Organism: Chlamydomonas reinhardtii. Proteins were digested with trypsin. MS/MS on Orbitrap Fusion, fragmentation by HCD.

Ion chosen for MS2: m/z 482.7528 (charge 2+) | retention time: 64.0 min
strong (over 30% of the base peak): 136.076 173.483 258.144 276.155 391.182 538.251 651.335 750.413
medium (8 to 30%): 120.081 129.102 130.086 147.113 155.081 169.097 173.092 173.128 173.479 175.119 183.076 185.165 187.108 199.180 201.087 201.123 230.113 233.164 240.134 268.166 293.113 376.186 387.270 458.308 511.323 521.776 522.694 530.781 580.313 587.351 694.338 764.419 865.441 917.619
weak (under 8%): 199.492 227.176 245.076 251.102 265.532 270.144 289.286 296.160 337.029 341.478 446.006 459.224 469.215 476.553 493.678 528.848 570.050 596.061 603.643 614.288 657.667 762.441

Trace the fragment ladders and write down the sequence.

For precursor m/z 482.7528 and charge 2+: neutral mass 963.491 Da.

y series | from C-terminus | start H2O + H+ (19.018):
y1 147.113: +128.095 = K
y2 276.155: +129.042 = E
y3 391.182: +115.027 = D
y4 538.251: +147.069 = F
y5 651.335: +113.084 = L/I
y6 764.419: +113.084 = L/I
Spacing between the final y ion and MH+: 200.08 = a gap that fits A + E (order open)

Together the steps give <200.08>LLFDEK, with each open stretch written as its mass. Read L as L or I.

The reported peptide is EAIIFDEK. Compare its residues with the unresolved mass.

EA weighs 200.080, for the gap of 200.08.
Peptide mass: 963.491 Da (calculated).

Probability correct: 99%
Identified fragments:
y1 +K: 147.11
y2 +E: 276.16
y3 +D: 391.18
y4 +F: 538.25
y5 +I: 651.34
y6 +I: 764.42
b2 +EA: 201.09
y1-H2O: 129.10
y1-NH3: 130.09
y2-H2O: 258.14
b2-H2O: 183.08
b3-H2O: 296.16
a2: 173.09
int. IFD: 376.19
immonium F: 120.08
Likely co-fragmented peptide: VDYEAIVR/2 at m/z 482.76, with y1 175.12, y3 387.27, y4 458.31, y5 587.35, y6 750.41, y7 865.44